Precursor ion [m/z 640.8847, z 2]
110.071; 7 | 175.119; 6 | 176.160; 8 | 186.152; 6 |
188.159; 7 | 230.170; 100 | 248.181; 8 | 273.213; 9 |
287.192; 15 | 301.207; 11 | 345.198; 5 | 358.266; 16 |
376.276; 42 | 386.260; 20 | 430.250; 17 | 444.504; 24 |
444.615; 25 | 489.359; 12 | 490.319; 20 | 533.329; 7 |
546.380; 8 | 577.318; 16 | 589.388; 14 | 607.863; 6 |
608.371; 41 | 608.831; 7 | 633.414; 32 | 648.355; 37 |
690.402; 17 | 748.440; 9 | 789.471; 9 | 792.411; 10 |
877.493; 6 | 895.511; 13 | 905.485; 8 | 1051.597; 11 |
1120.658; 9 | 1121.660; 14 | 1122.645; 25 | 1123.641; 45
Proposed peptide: (+229.16)-GVFDSGLK(+229.16)
Posterior probability: 99%
Mods: a TMT 6/10/11-plex tag on the N-terminus and a TMT 6/10/11-plex tag on K8; Elemental formula: C53[13C]8H99N11[15N]2O16; Precursor error: +0.5 ppm; Explained intensity: 48%; Protein match: Succinate--CoA ligase [GDP-forming] subunit beta, mitochondrial (Suclg2, A0A8I6AHY6); Residues: 104-111; Protein's organism: Rattus norvegicus; Stretches of unproven order: none
Explained peaks:
110.071; 7 none | 175.119; 6 none | 176.160; 8 none | 186.152; 6 none |
188.159; 7 none | 230.170; 100 whole tag | 248.181; 8 none | 273.213; 9 none |
287.192; 15 b1 | 301.207; 11 none | 345.198; 5 none | 358.266; 16 a2 |
376.276; 42 y1 | 386.260; 20 b2 | 430.250; 17 none | 444.504; 24 none |
444.615; 25 none | 489.359; 12 y2 | 490.319; 20 none | 533.329; 7 b3 |
546.380; 8 y3 | 577.318; 16 none | 589.388; 14 none | 607.863; 6 none |
608.371; 41 none | 608.831; 7 none | 633.414; 32 y4 | 648.355; 37 b4 |
690.402; 17 none | 748.440; 9 y5 | 789.471; 9 none | 792.411; 10 b6 |
877.493; 6 y6-18 | 895.511; 13 y6 | 905.485; 8 b7 | 1051.597; 11 none |
1120.658; 9 none | 1121.660; 14 none | 1122.645; 25 none | 1123.641; 45 none

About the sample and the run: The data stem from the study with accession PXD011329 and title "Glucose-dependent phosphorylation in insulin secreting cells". Origin (species): Rattus norvegicus. Conditions of this sample: strain: INS-1E; material: cell lysate; medium: Krebs-Ringer bicarbonate HEPES buffer; multiplexed conditions: high glucose 16.7 mM and low glucose 2.5 mM at 5, 30 and 60 min. Digest: trypsin. The measurements were made on LTQ Orbitrap Elite.